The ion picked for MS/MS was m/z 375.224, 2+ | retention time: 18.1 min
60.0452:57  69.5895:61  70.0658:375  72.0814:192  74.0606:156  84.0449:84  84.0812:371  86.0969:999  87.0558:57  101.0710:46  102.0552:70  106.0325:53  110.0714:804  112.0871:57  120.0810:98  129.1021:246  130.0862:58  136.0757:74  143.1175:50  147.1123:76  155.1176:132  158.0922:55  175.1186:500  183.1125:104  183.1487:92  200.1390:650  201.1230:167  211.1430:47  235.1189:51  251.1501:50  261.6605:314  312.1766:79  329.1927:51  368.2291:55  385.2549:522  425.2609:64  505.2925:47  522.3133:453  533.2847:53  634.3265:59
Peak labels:
immonium P 70.0658
immonium L/I 86.0969
immonium H 110.0714
immonium R-NH3 112.0871
a2+ 143.1175
y1-NH3+ 158.0922
y1+ 175.1186
int PL-CO 183.1487
a3+ 200.1390
int PL 211.1430
int HP 235.1189
y4++ 261.6605
y3-NH3+ 368.2291
y3+ 385.2549
y4-NH3+ 505.2925
y4+ 522.3133
Likeliest peptide: GLGHPLR (75%)
Neutral mass: 748.433 Da

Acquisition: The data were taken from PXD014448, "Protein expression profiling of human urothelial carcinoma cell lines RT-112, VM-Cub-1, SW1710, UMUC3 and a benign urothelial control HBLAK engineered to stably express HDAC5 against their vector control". The sample material stems from Homo sapiens. Sample details: strain: RT-112; material: cultured cells; genotype: HDAC5 overexpression (lentiviral); health: urothelial carcinoma; medium: DMEM GlutaMAX with 10% fetal calf serum. Peptides were produced with trypsin as the protease. Recorded with HCD fragmentation (instrument: Q Exactive).